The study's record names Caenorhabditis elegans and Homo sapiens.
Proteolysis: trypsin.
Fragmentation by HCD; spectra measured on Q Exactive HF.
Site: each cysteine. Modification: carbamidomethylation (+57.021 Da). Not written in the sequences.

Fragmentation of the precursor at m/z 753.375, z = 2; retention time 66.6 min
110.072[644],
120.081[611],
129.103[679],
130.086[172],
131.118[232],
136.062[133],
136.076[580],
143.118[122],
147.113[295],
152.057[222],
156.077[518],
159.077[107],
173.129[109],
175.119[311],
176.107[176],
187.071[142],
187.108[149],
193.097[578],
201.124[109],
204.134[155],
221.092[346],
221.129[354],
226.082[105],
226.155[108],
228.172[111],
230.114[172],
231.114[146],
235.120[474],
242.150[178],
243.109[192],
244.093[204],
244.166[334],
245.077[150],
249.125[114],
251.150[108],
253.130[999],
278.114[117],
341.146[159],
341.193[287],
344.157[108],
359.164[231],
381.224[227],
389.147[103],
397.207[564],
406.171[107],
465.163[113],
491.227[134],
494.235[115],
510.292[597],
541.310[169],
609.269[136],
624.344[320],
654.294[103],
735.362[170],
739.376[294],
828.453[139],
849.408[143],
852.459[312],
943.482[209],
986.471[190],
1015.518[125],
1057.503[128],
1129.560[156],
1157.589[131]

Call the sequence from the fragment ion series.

The precursor is at m/z 753.375, its charge is 2+, and its neutral mass is 1504.735 Da.

y series from the C-terminal end, starting value H2O + H+ (19.018):
y1 156.077: +137.059 = H
y2 253.130: +97.053 = P
y3 381.224: +128.094 = K
y? 624.344: +243.120 = a gap that fits D + K, or G + W, or R + S (order open)
y? 739.376: +115.032 = D
y? 852.459: +113.083 = L/I
y? 1015.518: +163.059 = Y
y? 1129.560: +114.042 = N
MH+ minus the last y ion: 376.18 = an unread stretch

Starting from a proton (1.007), the b series reads from the N-terminus:
b2 249.125: +248.118 = a gap that fits F + T (order open)
b4 491.227: +242.102 = a gap that fits N + Q (order open)
b5 654.294: +163.067 = Y

Given the precursor mass, the b ion at 249.125 and the y ion at 1129.560 break bonds that are 128.07 apart: Q

Result: (248.118 Da)QNYLD(243.120 Da)KPH, incomplete where a mass is shown. Any L could be I.

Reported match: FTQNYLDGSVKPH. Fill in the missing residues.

The gap of 248.118 is FT, calculated 248.116.
The gap of 243.120 is GSV, calculated 243.122.
Its calculated mass is 1504.731 Da, and the precursor gives 1504.735.

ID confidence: 99%
Explained peaks: 110.072 = imm. H, 120.081 = imm. F, 136.076 = imm. Y, 156.077 = y1, 221.129 = a2, 231.114 = b2-18, 235.120 = y2-18, 249.125 = b2, 253.130 = y2, 344.157 = internal TQN, 359.164 = b3-18, 381.224 = y3, 406.171 = internal QNY, 491.227 = b4, 624.344 = y6, 654.294 = b5, 739.376 = y7, 852.459 = y8, 1015.518 = y9, 1129.560 = y10